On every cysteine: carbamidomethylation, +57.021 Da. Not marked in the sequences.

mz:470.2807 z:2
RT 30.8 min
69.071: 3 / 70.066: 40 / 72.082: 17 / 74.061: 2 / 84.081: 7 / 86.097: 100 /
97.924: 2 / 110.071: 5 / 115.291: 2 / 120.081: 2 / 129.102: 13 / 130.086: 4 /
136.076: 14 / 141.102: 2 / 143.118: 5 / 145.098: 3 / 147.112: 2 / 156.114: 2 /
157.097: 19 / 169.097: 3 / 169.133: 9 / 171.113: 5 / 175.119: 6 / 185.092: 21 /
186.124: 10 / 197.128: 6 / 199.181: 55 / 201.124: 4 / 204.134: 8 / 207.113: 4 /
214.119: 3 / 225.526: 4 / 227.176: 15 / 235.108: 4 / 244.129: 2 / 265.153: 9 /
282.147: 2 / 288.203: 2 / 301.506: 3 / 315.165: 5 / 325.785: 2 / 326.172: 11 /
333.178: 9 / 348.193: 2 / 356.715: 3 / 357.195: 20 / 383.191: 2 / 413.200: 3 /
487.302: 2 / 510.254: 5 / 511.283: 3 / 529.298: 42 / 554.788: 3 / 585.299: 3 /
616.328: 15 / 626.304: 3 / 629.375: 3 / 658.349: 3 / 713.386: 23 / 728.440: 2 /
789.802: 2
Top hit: ILPSPVEGK - 99%
PTMs: none
Precursor error: +3.4 ppm
Backbone bonds with an ion: 6 of 8
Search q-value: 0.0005
Residues the ladder does not order: P5-V6
Ion assignments:
| m/z | ion |
|---|---|
| 70.066 | P immonium |
| 72.082 | V immonium |
| 84.081 | K-NH3 immonium |
| 86.097 | L/I immonium |
| 129.102 | y(1)-H2O |
| 130.086 | y(1)-NH3 |
| 147.112 | y(1) |
| 157.097 | int. PS-CO |
| 169.133 | int. PV-CO |
| 185.092 | int. PS |
| 186.124 | y(2)-H2O |
| 197.128 | int. PV |
| 199.181 | a(2) |
| 204.134 | y(2) |
| 227.176 | b(2) |
| 265.153 | y(5)++ |
| 282.147 | int. PSP |
| 315.165 | y(3)-H2O |
| 326.172 | int. PVE |
| 333.178 | y(3) |
| 348.193 | y(7)-H2O++ |
| 357.195 | y(7)++ |
| 383.191 | int. PVEG |
| 413.200 | int. SPVE |
| 510.254 | int. PSPVE |
| 511.283 | y(5)-H2O |
| 529.298 | y(5) |
| 616.328 | y(6) |
| 713.386 | y(7) |

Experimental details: Sample species: Streptomyces peucetius subsp. caesius. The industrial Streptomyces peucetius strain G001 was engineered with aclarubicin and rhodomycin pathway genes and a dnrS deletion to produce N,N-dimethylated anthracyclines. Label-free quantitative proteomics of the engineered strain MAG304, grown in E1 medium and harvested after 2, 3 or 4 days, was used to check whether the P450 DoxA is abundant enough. Enzyme: trypsin. How were the spectra acquired? On Q Exactive HF, using HCD.